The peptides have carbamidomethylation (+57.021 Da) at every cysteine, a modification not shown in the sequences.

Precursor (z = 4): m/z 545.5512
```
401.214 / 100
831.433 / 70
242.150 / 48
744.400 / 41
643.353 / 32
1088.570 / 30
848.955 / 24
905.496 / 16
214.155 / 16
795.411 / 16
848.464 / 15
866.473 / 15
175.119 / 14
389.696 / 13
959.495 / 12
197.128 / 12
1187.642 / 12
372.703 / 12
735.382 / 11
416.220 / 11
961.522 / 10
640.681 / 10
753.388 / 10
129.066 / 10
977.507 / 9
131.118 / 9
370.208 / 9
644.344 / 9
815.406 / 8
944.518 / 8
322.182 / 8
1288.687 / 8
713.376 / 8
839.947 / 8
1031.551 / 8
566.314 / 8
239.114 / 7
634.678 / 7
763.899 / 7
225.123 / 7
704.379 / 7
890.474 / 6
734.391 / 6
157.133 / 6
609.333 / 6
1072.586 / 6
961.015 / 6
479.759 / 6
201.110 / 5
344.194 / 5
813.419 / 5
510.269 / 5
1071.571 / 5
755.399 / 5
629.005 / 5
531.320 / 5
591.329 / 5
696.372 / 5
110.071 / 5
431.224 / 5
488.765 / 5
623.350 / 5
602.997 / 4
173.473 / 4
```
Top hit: GAIQLGITHTVGSLSTK[+114.0429]PER, 0.99
Modified residues: a diglycine remnant of ubiquitin on K17
Monoisotopic mass: 2178.1757 Da
Bond coverage: 16 of 19
Observed mass: 2178.176 Da
Residues whose order the peaks leave open: G1-A2, G6-I7, P18-E19
Assigned peaks:
```
401.214 / 100 <y3>
831.433 / 70 <y6>
242.150 / 48 <b3>
744.400 / 41 <y5>
643.353 / 32 <y4>
1088.570 / 30 <y9>
848.955 / 24 <y15^2>
905.496 / 16 <y16^2>
214.155 / 16 <a3>
795.411 / 16 <n/a>
848.464 / 15 <n/a>
866.473 / 15 <n/a>
175.119 / 14 <y1>
389.696 / 13 <n/a>
959.495 / 12 <n/a>
197.128 / 12 <n/a>
1187.642 / 12 <y10>
372.703 / 12 <y5^2>
735.382 / 11 <n/a>
416.220 / 11 <y6^2>
961.522 / 10 <y17-NH3^2 isotope>
640.681 / 10 <n/a>
753.388 / 10 <n/a>
129.066 / 10 <b2>
977.507 / 9 <n/a>
131.118 / 9 <n/a>
370.208 / 9 <b4>
644.344 / 9 <n/a>
815.406 / 8 <n/a>
944.518 / 8 <y7>
322.182 / 8 <y4^2>
1288.687 / 8 <y11>
713.376 / 8 <y12^2>
839.947 / 8 <y15-H2O^2>
1031.551 / 8 <y8>
566.314 / 8 <n/a>
239.114 / 7 <int(TH)>
634.678 / 7 <n/a>
763.899 / 7 <y13^2>
225.123 / 7 <n/a>
704.379 / 7 <n/a>
890.474 / 6 <n/a>
734.391 / 6 <n/a>
157.133 / 6 <n/a>
609.333 / 6 <b13-H2O^2>
1072.586 / 6 <n/a>
961.015 / 6 <y17-NH3^2>
479.759 / 6 <n/a>
201.110 / 5 <y3^2>
344.194 / 5 <int(TK[+114.0429])>
813.419 / 5 <y6-H2O>
510.269 / 5 <n/a>
1071.571 / 5 <n/a>
755.399 / 5 <n/a>
629.005 / 5 <n/a>
531.320 / 5 <n/a>
591.329 / 5 <n/a>
696.372 / 5 <n/a>
110.071 / 5 <imm. H>
431.224 / 5 <int(STK[+114.0429])>
488.765 / 5 <n/a>
623.350 / 5 <n/a>
602.997 / 4 <n/a>
173.473 / 4 <n/a>
```

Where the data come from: Sample organism: Mus musculus. Tissue ground in liquid nitrogen, lysed in 8 M urea with protease inhibitors and sonicated; proteins digested and ubiquitinated peptides enriched for label-free quantitative ubiquitomics on an Orbitrap Fusion. Sample conditions: material: liver tissue; health: hepatocellular carcinoma. Proteolysis was carried out with trypsin. Instrument and fragmentation method: Orbitrap Fusion, HCD.